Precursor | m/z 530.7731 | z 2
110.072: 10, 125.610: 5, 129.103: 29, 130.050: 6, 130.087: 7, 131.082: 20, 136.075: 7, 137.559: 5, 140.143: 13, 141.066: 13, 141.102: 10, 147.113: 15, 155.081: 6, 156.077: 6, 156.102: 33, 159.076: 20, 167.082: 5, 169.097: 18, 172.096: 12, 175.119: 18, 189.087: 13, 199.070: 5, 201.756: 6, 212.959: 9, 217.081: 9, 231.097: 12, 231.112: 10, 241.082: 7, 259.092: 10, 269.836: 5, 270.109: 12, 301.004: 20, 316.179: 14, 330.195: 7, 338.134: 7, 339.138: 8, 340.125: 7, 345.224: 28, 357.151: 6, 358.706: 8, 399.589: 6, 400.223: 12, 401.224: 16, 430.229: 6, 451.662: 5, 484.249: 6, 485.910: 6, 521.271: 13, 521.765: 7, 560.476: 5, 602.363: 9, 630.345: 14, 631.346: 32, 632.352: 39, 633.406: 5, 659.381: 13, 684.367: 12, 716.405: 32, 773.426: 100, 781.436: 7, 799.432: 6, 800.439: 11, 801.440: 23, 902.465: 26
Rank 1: ASEGGGGK(+72.02)GIR
Confidence: high
Molecular formula: C42H73N15O17; Calculated monoisotopic mass: 1059.5309 Da; Precursor mass error: +0.7 ppm; Intensity explained: 36%; Order taken from the database: A1-S2, G7-K8, G9-I10
What each peak is: a2 = 131.082, b2-18 = 141.066, b2 = 159.076, y1 = 175.119, b3-18 = 270.109, y6(2+) = 330.195, y3 = 345.224, y7(2+) = 358.706, precursor-18(2+) = 521.765, y5 = 602.363, y6 = 659.381, y7 = 716.405, y8 = 773.426, y9 = 902.465

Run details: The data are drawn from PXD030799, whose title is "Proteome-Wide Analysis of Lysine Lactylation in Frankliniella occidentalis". The sample was sourced from Frankliniella sp. BIOUG14947-G11. Conditions of this sample: material: whole insect; extract: anti-lactyllysine immunoaffinity enrichment. Protein cleavage by trypsin. Which instrument and fragmentation? Q Exactive HF and HCD.